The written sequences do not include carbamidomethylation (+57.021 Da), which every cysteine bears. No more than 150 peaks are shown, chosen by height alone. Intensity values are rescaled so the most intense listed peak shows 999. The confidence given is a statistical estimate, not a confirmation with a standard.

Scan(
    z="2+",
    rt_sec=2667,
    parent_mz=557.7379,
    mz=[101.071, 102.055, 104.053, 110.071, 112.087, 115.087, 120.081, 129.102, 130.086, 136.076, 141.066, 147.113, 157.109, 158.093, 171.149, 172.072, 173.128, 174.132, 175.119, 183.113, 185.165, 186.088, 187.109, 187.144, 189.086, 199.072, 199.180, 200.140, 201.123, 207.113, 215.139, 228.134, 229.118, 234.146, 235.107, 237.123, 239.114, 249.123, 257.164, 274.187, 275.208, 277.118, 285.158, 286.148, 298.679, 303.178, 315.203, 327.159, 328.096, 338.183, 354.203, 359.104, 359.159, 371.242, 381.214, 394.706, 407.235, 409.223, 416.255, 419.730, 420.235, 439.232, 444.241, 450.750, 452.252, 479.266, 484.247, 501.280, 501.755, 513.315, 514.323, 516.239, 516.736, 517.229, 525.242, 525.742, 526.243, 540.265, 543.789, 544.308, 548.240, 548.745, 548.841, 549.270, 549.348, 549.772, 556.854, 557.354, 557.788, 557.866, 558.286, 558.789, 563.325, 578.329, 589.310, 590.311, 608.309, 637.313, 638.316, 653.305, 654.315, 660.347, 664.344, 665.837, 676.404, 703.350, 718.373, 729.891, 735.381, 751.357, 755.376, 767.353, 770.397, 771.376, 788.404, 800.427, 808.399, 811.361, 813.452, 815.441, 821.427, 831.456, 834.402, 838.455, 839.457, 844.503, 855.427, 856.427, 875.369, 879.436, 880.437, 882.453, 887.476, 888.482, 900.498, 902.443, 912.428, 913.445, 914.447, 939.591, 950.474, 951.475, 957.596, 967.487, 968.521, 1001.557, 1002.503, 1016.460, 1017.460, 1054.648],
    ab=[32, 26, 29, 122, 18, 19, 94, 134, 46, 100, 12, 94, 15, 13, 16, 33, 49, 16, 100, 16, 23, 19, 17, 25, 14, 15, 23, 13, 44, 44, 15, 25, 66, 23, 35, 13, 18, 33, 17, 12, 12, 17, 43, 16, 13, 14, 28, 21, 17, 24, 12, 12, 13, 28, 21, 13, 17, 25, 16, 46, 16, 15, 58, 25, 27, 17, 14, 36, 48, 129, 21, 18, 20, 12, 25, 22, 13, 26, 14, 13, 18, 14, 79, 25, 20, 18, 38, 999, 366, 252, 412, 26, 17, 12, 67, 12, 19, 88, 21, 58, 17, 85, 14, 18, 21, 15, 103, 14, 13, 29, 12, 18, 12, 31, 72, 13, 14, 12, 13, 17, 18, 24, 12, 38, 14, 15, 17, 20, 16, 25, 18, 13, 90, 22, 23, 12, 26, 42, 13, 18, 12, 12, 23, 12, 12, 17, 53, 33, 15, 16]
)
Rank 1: ESM(ox)NPMAYR [55%] or ESMNPM(ox)AYR [35%]
The site of the modification is ambiguous.
Protein match: Xylose isomerase (xylA, A0A139KN72); Protein positions: 19-27; Taxon: Bacteroides intestinalis
Peak annotations under the best match:
a1	102.055
imm M	104.053
imm R-NH3	112.087
imm Y	136.076
y1-H2O	157.109
y1-NH3	158.093
y1	175.119
a2	189.086
b2-H2O	199.072
y2	338.183
y3	409.223
prec-CH4SO++	525.742
prec-CH4SO++ M+1	526.243
y4	540.265
y5	637.313
y5 M+1	638.316
y6	751.357
Likely co-fragmented peptide: LDVQAHAFSK (2+), giving y1 147.113, b2 229.118, y2 234.146, y3 381.214, y4 452.252, y5 589.310, y6 660.347, b6 664.344, b7 735.381, y7 788.404, b8 882.453, y8 887.476, y9 1002.503

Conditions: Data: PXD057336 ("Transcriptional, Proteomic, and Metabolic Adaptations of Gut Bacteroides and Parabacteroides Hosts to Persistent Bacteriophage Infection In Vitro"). Digested with trypsin. Which instrument and fragmentation? Orbitrap Exploris 480 and HCD.